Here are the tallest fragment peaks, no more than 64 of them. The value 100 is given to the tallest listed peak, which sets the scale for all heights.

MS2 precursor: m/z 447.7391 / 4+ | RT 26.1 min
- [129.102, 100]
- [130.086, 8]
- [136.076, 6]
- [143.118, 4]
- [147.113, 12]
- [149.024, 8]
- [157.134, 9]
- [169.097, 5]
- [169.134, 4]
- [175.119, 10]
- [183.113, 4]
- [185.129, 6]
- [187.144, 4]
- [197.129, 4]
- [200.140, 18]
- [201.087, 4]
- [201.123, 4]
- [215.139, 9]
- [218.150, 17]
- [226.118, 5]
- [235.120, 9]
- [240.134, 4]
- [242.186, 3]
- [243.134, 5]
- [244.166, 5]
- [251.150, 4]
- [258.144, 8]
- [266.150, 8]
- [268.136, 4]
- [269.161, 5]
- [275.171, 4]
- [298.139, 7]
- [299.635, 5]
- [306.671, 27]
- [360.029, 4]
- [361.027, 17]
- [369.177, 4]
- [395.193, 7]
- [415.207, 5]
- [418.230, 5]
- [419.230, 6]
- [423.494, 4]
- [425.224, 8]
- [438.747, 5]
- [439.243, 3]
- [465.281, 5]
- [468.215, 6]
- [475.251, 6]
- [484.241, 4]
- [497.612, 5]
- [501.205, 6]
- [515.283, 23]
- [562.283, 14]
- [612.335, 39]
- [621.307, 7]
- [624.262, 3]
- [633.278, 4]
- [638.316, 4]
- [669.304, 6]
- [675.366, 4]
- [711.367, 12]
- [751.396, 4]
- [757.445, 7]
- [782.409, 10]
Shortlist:
1) AKS[Phospho]PVKEDIKPPAEAK (0.95)
Monoisotopic mass: 1786.9230 Da; Error: +2.4 ppm; Cleavages seen: 7 of 15; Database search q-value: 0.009; From protein: Neurofilament heavy polypeptide (Nefh, P19246); Protein's organism: Mus musculus; Precursor neutral mass: 1786.927 Da; Stretches of unproven order: A1-K2, S3-D8, I9-K10, A13-E14
Peak identities: 147.113: y1, 218.150: y2, 418.230: y4, 515.283: y5, 258.144: y5²⁺, 612.335: y6, 306.671: y6²⁺, 200.140: b2, 468.215: b8²⁺, 425.224: b11³⁺, 129.102: y1-H2O, 130.086: y1-NH3, 201.123: y2-NH3, 183.113: b2-NH3, 269.161: b3-H3PO4, 465.281: b5-H3PO4, 419.230: b8-H3PO4²⁺, 266.150: int. PPA, 298.139: int. PAE, 369.177: int. PAEA, 395.193: int. PPAE

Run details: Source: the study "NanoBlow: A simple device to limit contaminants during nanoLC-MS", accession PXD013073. Species: Mus musculus. Recorded for this sample: material: brain tryptic digest; dose: 100 ng peptide injected. Digestion: trypsin. Acquisition: HCD on Q Exactive.